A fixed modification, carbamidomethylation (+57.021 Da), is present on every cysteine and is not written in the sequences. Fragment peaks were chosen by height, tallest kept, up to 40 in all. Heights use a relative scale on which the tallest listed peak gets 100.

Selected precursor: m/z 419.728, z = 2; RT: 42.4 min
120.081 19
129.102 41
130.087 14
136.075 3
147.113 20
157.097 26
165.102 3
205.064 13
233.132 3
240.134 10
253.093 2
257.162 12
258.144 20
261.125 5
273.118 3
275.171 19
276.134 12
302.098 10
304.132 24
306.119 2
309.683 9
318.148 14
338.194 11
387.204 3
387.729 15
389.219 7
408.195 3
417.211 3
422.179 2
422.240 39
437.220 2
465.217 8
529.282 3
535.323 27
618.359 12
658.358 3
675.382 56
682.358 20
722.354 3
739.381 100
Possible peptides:
1. VGM(+15.99)IFQK: 0.99
PTMs: oxidation on M3
Formula: C38H63N9O10S
Monoisotopic mass: 837.4419 Da
Intensity explained: 91%
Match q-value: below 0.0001
Neutral mass: 837.441 Da
Fragment assignments:
y1: 147.113
y2: 275.171
y3: 422.240
y4: 535.323
y5: 682.358
y6: 739.381
b2: 157.097
b3: 304.132
b4: 417.211
y1-NH3: 130.087
y2-H2O: 257.162
y2-NH3: 258.144
y5-CH4SO: 618.359
y6-CH4SO: 675.382
y6-NH3: 722.354
b3-CH4SO: 240.134
a2: 129.102
a3: 276.134
a4: 389.219
p-CH4SO++: 387.729
int(GM(+15.99)): 205.064
int(M(+15.99)I-CO): 233.132
int(M(+15.99)I): 261.125
int(GM(+15.99)I): 318.148
int(M(+15.99)IF): 408.195
int(GM(+15.99)IF): 465.217
imm F: 120.081

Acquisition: Cultures TCA-precipitated, acetone washed, urea lysis with glass-bead disruption, DTT reduction, chloroacetamide alkylation, trypsin digestion, C18 desalting; nanoLC C18 120 min gradient on Q Exactive HF, data-dependent HCD, label-free. Recorded for this sample: organism: Liquorilactobacillus hordei; strain: TMW 1.1822; material: whole culture cells; treatment: none (single culture); time: 10 hour; medium: water kefir medium. The digest was prepared with trypsin. Spectra were recorded on Q Exactive HF using HCD fragmentation.